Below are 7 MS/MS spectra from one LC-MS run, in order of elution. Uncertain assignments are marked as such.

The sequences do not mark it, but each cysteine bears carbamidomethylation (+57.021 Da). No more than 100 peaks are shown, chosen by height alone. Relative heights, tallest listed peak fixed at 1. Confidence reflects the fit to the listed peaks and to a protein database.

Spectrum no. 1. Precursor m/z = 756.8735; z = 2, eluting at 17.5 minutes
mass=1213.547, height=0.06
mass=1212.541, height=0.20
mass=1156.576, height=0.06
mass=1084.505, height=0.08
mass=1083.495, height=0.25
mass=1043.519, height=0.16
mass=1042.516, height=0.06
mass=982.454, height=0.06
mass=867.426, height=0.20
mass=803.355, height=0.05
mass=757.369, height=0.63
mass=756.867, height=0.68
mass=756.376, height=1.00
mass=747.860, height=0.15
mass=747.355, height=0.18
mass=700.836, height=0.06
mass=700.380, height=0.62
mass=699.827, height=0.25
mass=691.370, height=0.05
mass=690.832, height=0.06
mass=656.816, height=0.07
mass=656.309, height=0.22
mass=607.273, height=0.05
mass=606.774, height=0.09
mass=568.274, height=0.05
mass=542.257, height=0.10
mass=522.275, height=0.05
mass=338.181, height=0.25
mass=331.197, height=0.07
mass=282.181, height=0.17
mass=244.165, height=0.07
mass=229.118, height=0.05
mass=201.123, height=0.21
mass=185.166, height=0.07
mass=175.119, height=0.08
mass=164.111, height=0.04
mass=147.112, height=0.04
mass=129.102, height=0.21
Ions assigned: 175.119 [y1 +R], 338.181 [y2 +Y], 568.274 [y4 +TE], 867.426 [y7 +GNK], 982.454 [y8 +D], 1083.495 [y9 +T], 542.257 [y9++], 1212.541 [y10 +E], 606.774 [y10++], 656.309 [y11++ +V], 699.827 [y12++ +S], 201.123 [b2 +IS], 690.832 [y12-H2O++], 282.181 [b3-H2O], 747.355 [precursor-H2O++], 229.118 [int. VE], 607.273 [y10++ iso1], 656.816 [y11++ iso1], 747.860 [precursor-H2O++ iso1], 1084.505 [y9 iso1], 1213.547 [y10 iso1]
Candidate: ISVETDGNKTEYR with an M+1 precursor (almost certain)
Modifications: none | Molecular formula: C63H102N18O25 | Intensity explained: 42% | Protein's organism: Psylliodes chrysocephalus | Order not fixed by the main ion series: G7-K9, T10-E11

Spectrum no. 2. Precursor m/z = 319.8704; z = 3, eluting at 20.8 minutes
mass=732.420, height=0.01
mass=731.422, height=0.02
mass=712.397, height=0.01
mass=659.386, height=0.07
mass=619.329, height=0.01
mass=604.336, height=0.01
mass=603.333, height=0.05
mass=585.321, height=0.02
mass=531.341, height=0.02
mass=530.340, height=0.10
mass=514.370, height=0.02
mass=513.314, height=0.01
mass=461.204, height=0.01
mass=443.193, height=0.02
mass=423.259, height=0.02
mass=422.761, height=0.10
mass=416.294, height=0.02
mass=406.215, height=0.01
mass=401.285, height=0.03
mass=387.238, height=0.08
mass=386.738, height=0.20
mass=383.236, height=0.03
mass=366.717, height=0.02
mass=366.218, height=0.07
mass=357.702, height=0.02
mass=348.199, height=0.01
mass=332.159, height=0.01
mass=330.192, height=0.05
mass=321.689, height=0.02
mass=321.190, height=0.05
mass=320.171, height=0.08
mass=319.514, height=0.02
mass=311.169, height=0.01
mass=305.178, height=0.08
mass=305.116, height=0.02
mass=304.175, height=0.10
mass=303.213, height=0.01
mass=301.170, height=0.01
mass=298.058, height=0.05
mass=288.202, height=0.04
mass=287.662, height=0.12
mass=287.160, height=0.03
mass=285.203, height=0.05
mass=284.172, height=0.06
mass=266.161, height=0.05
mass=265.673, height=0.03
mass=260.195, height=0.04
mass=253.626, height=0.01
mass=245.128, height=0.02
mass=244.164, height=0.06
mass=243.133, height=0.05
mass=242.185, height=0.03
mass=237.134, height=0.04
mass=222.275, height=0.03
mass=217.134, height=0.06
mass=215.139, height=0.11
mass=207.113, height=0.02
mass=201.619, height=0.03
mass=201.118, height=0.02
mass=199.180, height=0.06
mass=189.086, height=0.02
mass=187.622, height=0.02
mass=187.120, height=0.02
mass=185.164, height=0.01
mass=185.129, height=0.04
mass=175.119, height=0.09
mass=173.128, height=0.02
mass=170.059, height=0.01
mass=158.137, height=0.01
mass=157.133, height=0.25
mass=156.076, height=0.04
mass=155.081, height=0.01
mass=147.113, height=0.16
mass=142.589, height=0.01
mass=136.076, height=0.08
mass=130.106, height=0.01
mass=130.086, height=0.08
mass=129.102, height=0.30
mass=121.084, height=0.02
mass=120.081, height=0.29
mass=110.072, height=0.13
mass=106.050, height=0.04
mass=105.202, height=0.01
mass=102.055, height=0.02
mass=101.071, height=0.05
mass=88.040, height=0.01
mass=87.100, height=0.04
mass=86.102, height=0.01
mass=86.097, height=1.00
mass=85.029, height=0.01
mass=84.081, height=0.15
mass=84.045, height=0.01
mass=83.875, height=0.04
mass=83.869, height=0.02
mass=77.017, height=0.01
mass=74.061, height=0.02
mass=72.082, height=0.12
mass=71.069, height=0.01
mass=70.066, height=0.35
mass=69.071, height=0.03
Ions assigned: 175.119 [y1 +R], 303.213 [y2 +K], 416.294 [y3 +L], 530.340 [y4 +N], 265.673 [y4++], 659.386 [y5 +E], 330.192 [y5++], 386.738 [y6++ +L], 185.129 [b2 +AI], 285.203 [y2-H2O], 513.314 [y4-NH3], 157.133 [a2], 84.045 [imm(E-H2O)], 84.081 [imm(K-NH3)], 86.097 [imm(L/I)], 102.055 [imm(E)], 87.100 [imm(L/I) iso1], 158.137 [a2 iso1], 387.238 [y6++ iso1], 531.341 [y4 iso1]
Candidate: AILENLKR with an M+1 precursor (more likely than not)

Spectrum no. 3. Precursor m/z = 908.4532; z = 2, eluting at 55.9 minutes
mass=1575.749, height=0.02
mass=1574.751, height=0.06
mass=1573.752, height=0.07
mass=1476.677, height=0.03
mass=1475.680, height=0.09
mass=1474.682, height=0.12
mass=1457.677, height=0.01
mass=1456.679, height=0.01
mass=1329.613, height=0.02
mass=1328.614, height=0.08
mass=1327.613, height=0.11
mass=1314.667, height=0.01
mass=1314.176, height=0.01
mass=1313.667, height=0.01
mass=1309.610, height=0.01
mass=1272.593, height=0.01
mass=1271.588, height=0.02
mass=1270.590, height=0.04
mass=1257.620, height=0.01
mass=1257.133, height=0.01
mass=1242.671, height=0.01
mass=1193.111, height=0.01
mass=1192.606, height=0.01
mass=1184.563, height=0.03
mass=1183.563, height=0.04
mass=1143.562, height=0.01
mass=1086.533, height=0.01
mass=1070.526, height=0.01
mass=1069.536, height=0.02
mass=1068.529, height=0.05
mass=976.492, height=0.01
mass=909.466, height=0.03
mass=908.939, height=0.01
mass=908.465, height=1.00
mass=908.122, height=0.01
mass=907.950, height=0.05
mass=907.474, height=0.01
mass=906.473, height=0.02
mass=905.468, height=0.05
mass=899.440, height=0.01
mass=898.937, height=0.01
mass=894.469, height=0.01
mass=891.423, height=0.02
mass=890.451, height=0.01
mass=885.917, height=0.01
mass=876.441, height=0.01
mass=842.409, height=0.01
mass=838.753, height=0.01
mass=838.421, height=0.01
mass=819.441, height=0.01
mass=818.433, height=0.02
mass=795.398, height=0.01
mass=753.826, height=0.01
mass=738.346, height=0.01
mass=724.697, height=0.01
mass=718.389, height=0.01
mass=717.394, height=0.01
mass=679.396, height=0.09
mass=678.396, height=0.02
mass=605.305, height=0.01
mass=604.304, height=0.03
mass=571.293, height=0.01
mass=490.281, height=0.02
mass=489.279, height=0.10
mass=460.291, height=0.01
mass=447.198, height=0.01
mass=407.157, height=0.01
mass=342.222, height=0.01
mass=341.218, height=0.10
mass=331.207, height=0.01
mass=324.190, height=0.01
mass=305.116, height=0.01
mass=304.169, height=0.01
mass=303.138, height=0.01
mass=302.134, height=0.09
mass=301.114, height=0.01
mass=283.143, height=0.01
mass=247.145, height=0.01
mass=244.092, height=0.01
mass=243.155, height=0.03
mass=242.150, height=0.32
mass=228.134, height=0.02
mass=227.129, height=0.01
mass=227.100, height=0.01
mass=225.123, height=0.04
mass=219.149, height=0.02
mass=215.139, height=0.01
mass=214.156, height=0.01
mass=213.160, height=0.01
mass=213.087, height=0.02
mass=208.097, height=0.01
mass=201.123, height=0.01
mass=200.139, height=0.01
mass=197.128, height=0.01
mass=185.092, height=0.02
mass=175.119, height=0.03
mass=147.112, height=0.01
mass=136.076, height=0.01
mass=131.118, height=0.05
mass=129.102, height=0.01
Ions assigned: 175.119 [y1 +R], 331.207 [y3 +GV], 489.279 [y5 +GT], 604.304 [y6 +D], 717.394 [y7 +L], 818.433 [y8 +T], 905.468 [y9 +S], 1068.529 [y10 +Y], 1183.563 [y11 +D], 1270.590 [y12 +S], 1327.613 [y13 +G], 1474.682 [y14 +F], 1573.752 [y15 +V], 242.150 [b2 +LQ], 341.218 [b3 +V], 1456.679 [y14-H2O], 842.409 [y16-H2O++], 225.123 [b2-NH3], 324.190 [b3-NH3], 214.156 [a2], 898.937 [precursor-H2O++], 899.440 [precursor-NH3++], 907.950 [precursor++], 197.128 [int. TL-H2O], 200.139 [int. QV-CO], 215.139 [int. TL], 219.149 [int. VF-CO], 228.134 [int. QV], 247.145 [int. VF], 407.157 [int. FGSD], 136.076 [imm(Y)], 243.155 [b2 iso1], 342.222 [b3 iso1], 490.281 [y5 iso1], 605.305 [y6 iso1], 819.441 [y8 iso1], 906.473 [y9 iso1], 907.474 [y9 iso2], 1069.536 [y10 iso1], 1184.563 [y11 iso1], 1271.588 [y12 iso1], 1272.593 [y12 iso2], 1328.614 [y13 iso1], 1329.613 [y13 iso2], 1457.677 [y14-H2O iso1], 1475.680 [y14 iso1], 1476.677 [y14 iso2], 1574.751 [y15 iso1], 1575.749 [y15 iso2]
Candidate: LQVFGSDYSTLDGTGVR with an M+1 precursor (almost certain)
Modifications: none | Molecular formula: C79H123N21O28 | Intensity explained: 53% | Protein's organism: Psylliodes chrysocephalus | Order not fixed by the main ion series: L1-Q2, G13-T14, G15-V16

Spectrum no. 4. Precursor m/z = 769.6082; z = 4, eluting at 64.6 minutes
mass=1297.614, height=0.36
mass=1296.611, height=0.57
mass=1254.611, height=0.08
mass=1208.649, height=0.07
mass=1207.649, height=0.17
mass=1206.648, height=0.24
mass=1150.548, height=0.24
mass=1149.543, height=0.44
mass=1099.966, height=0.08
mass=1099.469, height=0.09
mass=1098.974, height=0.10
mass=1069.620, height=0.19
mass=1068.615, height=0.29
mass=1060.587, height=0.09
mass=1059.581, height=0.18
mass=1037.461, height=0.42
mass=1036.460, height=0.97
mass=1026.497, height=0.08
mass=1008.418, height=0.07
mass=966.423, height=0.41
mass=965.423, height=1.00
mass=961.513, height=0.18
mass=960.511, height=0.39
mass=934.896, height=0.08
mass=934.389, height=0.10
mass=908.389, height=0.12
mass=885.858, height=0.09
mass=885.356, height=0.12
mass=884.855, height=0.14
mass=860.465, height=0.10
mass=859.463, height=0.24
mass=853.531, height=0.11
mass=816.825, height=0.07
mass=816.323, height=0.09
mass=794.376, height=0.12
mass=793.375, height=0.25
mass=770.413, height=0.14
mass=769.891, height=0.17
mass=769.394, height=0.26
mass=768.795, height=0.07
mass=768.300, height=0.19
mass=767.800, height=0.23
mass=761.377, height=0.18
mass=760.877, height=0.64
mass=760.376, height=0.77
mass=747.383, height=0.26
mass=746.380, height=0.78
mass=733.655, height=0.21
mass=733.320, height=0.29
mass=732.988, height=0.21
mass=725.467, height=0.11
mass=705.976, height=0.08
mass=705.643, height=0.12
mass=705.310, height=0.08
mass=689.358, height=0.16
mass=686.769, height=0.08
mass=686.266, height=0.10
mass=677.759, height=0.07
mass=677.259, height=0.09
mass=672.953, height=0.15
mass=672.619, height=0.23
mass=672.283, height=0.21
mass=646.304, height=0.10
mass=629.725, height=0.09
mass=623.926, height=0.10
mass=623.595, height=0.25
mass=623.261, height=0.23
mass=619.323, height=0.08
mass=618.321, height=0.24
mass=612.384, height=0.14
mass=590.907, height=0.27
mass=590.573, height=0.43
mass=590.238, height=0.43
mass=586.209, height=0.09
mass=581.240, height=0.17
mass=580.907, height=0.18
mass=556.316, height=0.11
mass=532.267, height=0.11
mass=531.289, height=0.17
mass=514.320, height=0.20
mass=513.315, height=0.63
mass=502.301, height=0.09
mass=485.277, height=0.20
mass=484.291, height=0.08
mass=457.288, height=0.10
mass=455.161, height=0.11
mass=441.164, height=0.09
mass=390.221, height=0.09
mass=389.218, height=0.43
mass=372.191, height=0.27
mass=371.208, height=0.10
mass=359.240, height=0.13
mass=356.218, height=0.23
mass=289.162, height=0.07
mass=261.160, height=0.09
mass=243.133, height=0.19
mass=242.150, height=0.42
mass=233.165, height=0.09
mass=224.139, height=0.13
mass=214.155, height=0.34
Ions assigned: 359.240 [y3 +LAR], 531.289 [y5 +GD], 618.321 [y6 +S], 689.358 [y7 +A], 746.380 [y8 +G], 859.463 [y9 +L], 960.511 [y10 +T], 1059.581 [y11 +V], 1206.648 [y12 +F], 455.161 [b8++], 586.209 [b10++ +FD], 629.725 [b11++ +S], 686.266 [b12++ +L], 767.800 [b13++ +Y], 816.323 [b14++ +P], 884.855 [b15++ +H], 590.238 [b15+++], 934.389 [b16++ +V], 623.261 [b16+++], 672.283 [b17+++ +F], 705.310 [b18+++ +V], 677.259 [b12-H2O++], 1098.974 [b19-H2O++], 242.150 [int. LGA], 590.573 [b15+++ iso1], 590.907 [b15+++ iso2], 619.323 [y6 iso1], 623.595 [b16+++ iso1], 623.926 [b16+++ iso2], 672.619 [b17+++ iso1], 672.953 [b17+++ iso2], 677.759 [b12-H2O++ iso1], 686.769 [b12++ iso1], 705.643 [b18+++ iso1], 705.976 [b18+++ iso2], 747.383 [y8 iso1], 768.300 [b13++ iso1], 768.795 [b13++ iso2], 816.825 [b14++ iso1], 860.465 [y9 iso1], 885.356 [b15++ iso1], 885.858 [b15++ iso2], 934.896 [b16++ iso1], 961.513 [y10 iso1], 1060.587 [y11 iso1], 1099.469 [b19-H2O++ iso1], 1099.966 [b19-H2O++ iso2], 1207.649 [y12 iso1], 1208.649 [y12 iso2]
Candidate: DMDHDGTHFDSLYPHVFVTLGASGDLAR with an M+2 precursor (almost certain)
Modifications: none | Molecular formula: C135H197N37O44S | Intensity explained: 40% | Protein's organism: Psylliodes chrysocephalus | Order not fixed by the main ion series: D1-H8, F9-D10, G24-D25, L26-R28

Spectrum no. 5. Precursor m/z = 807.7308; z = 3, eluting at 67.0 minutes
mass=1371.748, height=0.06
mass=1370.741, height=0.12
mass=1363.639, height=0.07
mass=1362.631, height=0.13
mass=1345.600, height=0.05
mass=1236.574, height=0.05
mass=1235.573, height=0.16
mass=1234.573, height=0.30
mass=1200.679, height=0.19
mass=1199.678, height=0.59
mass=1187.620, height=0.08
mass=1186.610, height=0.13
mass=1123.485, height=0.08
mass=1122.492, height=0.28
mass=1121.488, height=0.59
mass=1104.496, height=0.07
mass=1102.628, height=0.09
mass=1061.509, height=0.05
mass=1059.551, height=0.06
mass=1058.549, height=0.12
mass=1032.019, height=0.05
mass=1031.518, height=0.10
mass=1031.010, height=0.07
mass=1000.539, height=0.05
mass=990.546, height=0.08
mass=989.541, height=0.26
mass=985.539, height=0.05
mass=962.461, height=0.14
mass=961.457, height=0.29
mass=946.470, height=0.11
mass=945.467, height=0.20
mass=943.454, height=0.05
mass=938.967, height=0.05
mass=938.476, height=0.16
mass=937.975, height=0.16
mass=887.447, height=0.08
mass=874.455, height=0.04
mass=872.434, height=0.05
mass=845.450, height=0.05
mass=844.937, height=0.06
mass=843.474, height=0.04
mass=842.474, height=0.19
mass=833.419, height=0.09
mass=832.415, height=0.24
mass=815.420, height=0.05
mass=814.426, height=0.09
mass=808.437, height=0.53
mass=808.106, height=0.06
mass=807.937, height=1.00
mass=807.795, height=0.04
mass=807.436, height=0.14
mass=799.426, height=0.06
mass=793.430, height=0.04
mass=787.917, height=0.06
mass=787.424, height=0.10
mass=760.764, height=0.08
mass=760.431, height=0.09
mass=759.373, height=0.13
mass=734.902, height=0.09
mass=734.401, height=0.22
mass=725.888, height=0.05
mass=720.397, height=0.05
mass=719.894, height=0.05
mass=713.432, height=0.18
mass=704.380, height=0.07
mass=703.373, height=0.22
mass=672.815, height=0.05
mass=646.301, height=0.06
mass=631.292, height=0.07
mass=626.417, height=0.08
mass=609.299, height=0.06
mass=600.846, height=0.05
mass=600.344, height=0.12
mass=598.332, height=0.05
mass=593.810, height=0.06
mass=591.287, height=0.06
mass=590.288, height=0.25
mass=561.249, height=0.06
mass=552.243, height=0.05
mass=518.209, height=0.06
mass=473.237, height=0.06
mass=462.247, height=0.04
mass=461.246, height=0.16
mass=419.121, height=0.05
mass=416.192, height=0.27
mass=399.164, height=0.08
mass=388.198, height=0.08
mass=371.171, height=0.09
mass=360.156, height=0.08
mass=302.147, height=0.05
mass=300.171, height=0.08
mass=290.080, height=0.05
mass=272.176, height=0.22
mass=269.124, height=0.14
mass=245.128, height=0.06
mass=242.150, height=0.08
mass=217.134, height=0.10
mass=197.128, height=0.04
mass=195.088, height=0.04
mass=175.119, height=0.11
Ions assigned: 175.119 [y1 +R], 461.246 [y4 +NTA], 590.288 [y5 +E], 703.373 [y6 +L], 832.415 [y7 +E], 961.457 [y8 +E], 1121.488 [y9 +C], 561.249 [y9++], 1234.573 [y10 +I], 1362.631 [y11 +Q], 300.171 [b2 +WI], 814.426 [b7], 945.467 [b8 +M], 473.237 [b8++], 1058.549 [b9 +I], 1186.610 [b10 +Q], 593.810 [b10++], 943.454 [y8-H2O], 552.243 [y9-H2O++], 1345.600 [y11-NH3], 672.815 [y11-H2O++], 272.176 [a2], 242.150 [int. IQ], 290.080 [int. CE], 419.121 [int. CEE], 518.209 [int. PGMTM], 631.292 [int. PGMTMI], 462.247 [y4 iso1], 591.287 [y5 iso1], 704.380 [y6 iso1], 833.419 [y7 iso1], 946.470 [b8 iso1], 962.461 [y8 iso1], 1059.551 [b9 iso1], 1122.492 [y9 iso1], 1187.620 [b10 iso1], 1235.573 [y10 iso1], 1236.574 [y10 iso2], 1363.639 [y11 iso1]
Candidate: WIKPGMTMIQICEELENTAR with an M+1 precursor (almost certain)
Modifications: only the fixed ones | Molecular formula: C104H170N28O32S3 | Intensity explained: 41% | Protein's organism: Psylliodes chrysocephalus | Order not fixed by the main ion series: W1-I2, K3-T7, N17-A19

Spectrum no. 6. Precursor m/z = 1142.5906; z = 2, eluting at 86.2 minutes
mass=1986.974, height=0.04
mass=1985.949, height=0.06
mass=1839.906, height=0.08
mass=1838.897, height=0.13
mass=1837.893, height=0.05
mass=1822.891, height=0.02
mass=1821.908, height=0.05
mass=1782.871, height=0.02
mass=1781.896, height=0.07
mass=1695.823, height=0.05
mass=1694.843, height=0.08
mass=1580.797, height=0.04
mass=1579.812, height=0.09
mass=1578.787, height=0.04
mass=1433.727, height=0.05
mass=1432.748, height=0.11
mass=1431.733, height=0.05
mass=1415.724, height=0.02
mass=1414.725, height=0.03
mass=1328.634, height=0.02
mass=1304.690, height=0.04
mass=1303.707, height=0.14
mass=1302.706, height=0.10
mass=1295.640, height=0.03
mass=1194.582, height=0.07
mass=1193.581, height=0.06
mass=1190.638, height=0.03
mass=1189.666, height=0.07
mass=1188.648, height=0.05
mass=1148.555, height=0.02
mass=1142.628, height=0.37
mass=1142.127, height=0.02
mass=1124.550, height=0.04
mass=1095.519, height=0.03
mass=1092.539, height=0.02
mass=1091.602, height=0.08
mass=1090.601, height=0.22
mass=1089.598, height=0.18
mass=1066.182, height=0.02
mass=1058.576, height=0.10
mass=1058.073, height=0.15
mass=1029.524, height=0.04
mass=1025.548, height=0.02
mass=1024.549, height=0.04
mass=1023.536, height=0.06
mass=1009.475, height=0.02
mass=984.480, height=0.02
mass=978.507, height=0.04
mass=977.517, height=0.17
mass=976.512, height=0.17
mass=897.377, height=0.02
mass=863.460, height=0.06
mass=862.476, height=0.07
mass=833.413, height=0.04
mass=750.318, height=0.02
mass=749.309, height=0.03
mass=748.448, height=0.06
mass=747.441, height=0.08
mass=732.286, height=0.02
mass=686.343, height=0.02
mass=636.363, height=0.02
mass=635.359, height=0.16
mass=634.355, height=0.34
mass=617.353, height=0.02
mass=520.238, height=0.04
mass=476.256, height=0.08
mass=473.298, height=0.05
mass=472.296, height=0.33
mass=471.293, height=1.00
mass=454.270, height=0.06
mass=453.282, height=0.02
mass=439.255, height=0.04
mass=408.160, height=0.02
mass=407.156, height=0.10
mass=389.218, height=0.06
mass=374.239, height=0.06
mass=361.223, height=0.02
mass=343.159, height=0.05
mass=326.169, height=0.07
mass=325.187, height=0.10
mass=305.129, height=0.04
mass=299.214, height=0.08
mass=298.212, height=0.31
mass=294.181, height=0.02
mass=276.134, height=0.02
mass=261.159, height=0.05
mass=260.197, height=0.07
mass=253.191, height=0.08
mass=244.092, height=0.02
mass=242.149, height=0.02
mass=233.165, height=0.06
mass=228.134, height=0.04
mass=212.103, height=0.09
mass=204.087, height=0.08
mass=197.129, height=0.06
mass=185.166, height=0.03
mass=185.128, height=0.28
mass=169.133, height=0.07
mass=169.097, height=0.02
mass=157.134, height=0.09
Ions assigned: 260.197 [y2 +LK], 374.239 [y3 +N], 471.293 [y4 +P], 634.355 [y5 +Y], 747.441 [y6 +I], 862.476 [y7 +D], 976.512 [y8 +N], 1089.598 [y9 +I], 1188.648 [y10 +V], 1431.733 [y12 +QN[+0.9840]], 1837.893 [y16], 185.128 [b2 +AL], 298.212 [b3 +I], 1193.581 [b11], 453.282 [y4-H2O], 454.270 [y4-NH3], 1414.725 [y12-NH3], 984.480 [y17-NH3++], 686.343 [b7-H2O], 833.413 [b8-H2O], 157.134 [a2], 212.103 [int. PN], 228.134 [int. IN], 233.165 [int. IF-CO], 244.092 [int. QN[+0.9840]], 261.159 [int. IF], 276.134 [int. FQ], 325.187 [int. PNL], 343.159 [int. QN[+0.9840]V], 407.156 [int. FGSD], 299.214 [b3 iso1], 408.160 [int. FGSD iso1], 472.296 [y4 iso1], 473.298 [y4 iso2], 635.359 [y5 iso1], 636.363 [y5 iso2], 748.448 [y6 iso1], 977.517 [y8 iso1], 1090.601 [y9 iso1], 1091.602 [y9 iso2], 1194.582 [b11 iso1], 1415.724 [y12-NH3 iso1], 1432.748 [y12 iso1], 1838.897 [y16 iso1], 1839.906 [y16 iso2]
Candidate: ALIFGSDFQN[+0.9840]VINDIYPNLK with an M+2 precursor (about even) / ALIFGSDFQ[+0.9840]NVINDIYPNLK with an M+2 precursor (less likely)
Protein's organism: Psylliodes chrysocephalus

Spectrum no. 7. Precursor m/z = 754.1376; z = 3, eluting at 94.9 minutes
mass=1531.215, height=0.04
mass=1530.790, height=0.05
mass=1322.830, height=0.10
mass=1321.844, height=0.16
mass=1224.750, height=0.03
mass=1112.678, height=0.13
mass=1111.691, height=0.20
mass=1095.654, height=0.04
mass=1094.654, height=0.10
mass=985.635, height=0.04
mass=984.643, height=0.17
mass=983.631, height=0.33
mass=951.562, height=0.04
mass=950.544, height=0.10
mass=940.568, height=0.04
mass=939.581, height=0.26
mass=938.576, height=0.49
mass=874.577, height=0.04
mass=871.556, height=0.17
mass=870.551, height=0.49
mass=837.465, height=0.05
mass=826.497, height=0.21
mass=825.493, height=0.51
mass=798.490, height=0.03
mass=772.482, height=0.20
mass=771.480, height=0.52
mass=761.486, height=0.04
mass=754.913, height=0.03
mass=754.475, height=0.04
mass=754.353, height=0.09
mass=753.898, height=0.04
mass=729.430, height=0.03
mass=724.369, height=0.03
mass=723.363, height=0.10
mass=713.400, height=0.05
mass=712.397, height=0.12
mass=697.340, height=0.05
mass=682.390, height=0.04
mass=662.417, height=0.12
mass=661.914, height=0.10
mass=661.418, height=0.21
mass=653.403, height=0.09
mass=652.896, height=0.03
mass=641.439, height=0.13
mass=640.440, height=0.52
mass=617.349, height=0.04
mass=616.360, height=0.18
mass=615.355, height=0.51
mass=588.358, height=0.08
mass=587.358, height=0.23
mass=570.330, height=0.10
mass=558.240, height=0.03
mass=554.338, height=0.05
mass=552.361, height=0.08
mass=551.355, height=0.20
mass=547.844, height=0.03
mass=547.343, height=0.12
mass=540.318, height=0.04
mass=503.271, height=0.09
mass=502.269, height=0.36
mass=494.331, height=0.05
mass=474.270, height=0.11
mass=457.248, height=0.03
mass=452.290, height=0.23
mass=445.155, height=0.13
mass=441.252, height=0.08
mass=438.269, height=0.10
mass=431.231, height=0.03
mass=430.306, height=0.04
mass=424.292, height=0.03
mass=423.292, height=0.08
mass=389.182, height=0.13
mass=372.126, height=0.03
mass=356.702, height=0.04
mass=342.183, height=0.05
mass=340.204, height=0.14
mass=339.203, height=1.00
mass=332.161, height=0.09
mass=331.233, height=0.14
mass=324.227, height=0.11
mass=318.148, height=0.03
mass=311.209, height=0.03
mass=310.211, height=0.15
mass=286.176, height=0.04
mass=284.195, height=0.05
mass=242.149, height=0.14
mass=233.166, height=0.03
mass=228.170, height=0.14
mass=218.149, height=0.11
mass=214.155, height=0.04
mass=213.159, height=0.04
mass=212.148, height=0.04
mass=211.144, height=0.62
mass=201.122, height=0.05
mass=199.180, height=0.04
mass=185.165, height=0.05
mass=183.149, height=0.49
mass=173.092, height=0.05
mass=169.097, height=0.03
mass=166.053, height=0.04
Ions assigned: 218.149 [y2 +AK], 331.233 [y3 +I], 430.306 [y4 +V], 640.440 [y6 +PL], 771.480 [y7 +M], 870.551 [y8 +V], 983.631 [y9 +L], 1111.691 [y10 +Q], 1321.844 [y12 +PL], 661.418 [y12++], 284.195 [b3 +LGL], 431.231 [b4 +M[+15.9949]], 502.269 [b5 +A], 615.355 [b6 +I], 712.397 [b7 +P], 825.493 [b8 +L], 938.576 [b9 +I], 201.122 [y2-NH3], 1094.654 [y10-NH3], 652.896 [y12-NH3++], 438.269 [b5-CH4SO], 551.355 [b6-CH4SO], 874.577 [b9-CH4SO], 587.358 [a6], 183.149 [int. IP-CO], 185.165 [int. LV-CO], 211.144 [int. IP], 213.159 [int. LV], 214.155 [int. LQ-CO], 242.149 [int. LQ], 310.211 [int. PLV], 318.148 [int. GLM[+15.9949]], 324.227 [int. IPL], 332.161 [int. LM[+15.9949]A], 339.203 [int. PLQ], 342.183 [int. MPL], 389.182 [int. GLM[+15.9949]A], 441.252 [int. LVMP], 452.290 [int. IPLQ], 494.331 [int. PLVIA], 212.148 [int. IP iso1], 340.204 [int. PLQ iso1], 503.271 [b5 iso1], 552.361 [b6-CH4SO iso1], 588.358 [a6 iso1], 616.360 [b6 iso1], 641.439 [y6 iso1], 653.403 [y12-NH3++ iso1], 661.914 [y12++ iso1], 662.417 [y12++ iso2], 713.400 [b7 iso1], 772.482 [y7 iso1], 826.497 [b8 iso1], 871.556 [y8 iso1], 939.581 [b9 iso1], 984.643 [y9 iso1], 1095.654 [y10-NH3 iso1]
Candidate: LGLM[+15.9949]AIPLIPLQLVMPLVIAK with an M+1 precursor (almost certain)
Modifications: oxidation on M4 | Molecular formula: C108H191N23O24S2 | Intensity explained: 82% | Protein's organism: Psylliodes chrysocephalus | Order not fixed by the main ion series: L1-L3, P10-L11, P16-L17, A20-K21

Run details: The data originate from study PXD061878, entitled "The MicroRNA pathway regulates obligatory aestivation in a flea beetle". Source species: Psylliodes chrysocephalus. Conditions of this sample: material: whole body, adult females (pool of 4). Proteolytic enzyme: trypsin. Fragment spectra were generated by HCD and measured on Q Exactive.